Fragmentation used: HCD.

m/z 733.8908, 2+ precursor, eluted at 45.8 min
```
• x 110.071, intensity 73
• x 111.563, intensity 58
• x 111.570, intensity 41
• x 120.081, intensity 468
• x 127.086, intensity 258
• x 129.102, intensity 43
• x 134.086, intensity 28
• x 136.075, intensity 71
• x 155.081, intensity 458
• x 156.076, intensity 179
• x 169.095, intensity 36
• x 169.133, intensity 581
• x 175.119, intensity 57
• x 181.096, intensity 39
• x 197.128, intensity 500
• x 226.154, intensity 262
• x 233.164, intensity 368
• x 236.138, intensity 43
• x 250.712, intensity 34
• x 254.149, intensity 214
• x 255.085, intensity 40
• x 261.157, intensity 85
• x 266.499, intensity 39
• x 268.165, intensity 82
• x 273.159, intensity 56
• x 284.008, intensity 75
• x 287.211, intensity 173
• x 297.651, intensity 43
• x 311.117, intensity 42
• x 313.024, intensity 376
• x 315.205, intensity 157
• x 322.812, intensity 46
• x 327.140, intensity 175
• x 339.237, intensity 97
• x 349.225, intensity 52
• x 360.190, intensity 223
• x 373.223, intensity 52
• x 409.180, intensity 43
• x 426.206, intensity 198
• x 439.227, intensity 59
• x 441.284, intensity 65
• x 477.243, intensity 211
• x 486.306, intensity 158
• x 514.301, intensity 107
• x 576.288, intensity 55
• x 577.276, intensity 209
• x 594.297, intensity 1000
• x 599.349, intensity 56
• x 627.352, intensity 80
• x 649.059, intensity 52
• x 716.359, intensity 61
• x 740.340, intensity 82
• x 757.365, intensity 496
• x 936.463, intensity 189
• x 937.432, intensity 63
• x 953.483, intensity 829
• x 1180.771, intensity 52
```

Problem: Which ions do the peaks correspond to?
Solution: 156.076 y1 +H; 327.140 y3 +GN; 426.206 y4 +V; 594.297 y6 +PA; 757.365 y7 +Y; 953.483 y9 +PV; 477.243 y9++; 261.157 b2 +FL; 514.301 b5 +GPV; 409.180 y4-NH3; 577.276 y6-NH3; 740.340 y7-NH3; 936.463 y9-NH3; 233.164 a2; 486.306 a5; 127.086 int GP-CO; 155.081 int GP; 169.095 int PA; 169.133 int PV-CO; 197.128 int PV; 254.149 int GPV; 268.165 int LGP; 360.190 int PVY; 439.227 int PAVGN; 627.352 int PVYPAV; 110.071 imm H; 120.081 imm F; 136.075 imm Y

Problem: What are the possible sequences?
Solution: FLGPVPVYPAVGNH (0.99)

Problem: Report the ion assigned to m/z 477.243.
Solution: m/z 477.243, ion y9++, the last 9 residues (PVYPAVGNH), charge 2+.

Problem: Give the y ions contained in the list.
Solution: y1, y3, y4, y6, y7 and y9.